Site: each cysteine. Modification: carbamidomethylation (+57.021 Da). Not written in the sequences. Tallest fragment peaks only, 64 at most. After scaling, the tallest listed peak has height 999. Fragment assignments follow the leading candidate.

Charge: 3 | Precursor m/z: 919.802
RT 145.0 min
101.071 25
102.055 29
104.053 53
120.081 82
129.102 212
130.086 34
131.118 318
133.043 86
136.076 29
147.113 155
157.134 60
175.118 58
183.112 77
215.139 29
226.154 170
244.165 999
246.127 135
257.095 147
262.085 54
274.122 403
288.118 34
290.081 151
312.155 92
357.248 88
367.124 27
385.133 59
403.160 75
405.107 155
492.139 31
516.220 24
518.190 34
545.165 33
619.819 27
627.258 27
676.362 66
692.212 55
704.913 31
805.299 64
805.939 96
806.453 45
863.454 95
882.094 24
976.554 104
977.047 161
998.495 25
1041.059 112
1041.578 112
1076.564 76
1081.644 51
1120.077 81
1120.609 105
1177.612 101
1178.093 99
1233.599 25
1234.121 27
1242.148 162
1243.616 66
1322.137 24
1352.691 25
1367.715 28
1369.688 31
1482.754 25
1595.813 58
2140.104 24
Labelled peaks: 147.113 -> y1, 244.165 -> y2, 357.248 -> y3, 1081.644 -> y9, 704.913 -> y12++, 805.939 -> y14++, 863.454 -> y15++, 976.554 -> y17++, 1041.059 -> y18++, 1076.564 -> y19++, 1120.077 -> y20++, 1177.612 -> y21++, 1242.148 -> y22++, 1322.137 -> y23++, 274.122 -> b2, 403.160 -> b3, 518.190 -> b4, 805.299 -> b7, 129.102 -> y1-H2O, 130.086 -> y1-NH3, 226.154 -> y2-H2O, 1233.599 -> y22-NH3++, 246.127 -> a2, 262.085 -> int(CE-CO), 288.118 -> int(SAE), 290.081 -> int(CE), 405.107 -> int(CED), 492.139 -> int(CEDS), 102.055 -> immonium E, 104.053 -> immonium M, 133.043 -> immonium C(cam), 977.047 -> y17++ 13C
Suggested sequence: ICEDSAEILDSDVLDRPLNIMIPK as its M+1 isotope (0.90)
Calculated mass: 2755.3772 Da | Explained intensity: 68% | Protein match: Transportin-1 (TNPO1, Q92973) | Protein positions: 163-186 | Taxon: Homo sapiens | Neutral mass: 2756.384 Da (M+1 peak)

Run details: The sample derives from Homo sapiens. Conditions of this sample: strain: primary erythroid progenitor (CFU-E) cells; material: whole cell lysate; clinical group: healthy donor; treatment: unstimulated, growth factor deprived; method: label-free LC-MS/MS, Q Exactive. Protease used: trypsin. The data were collected using HCD fragmentation.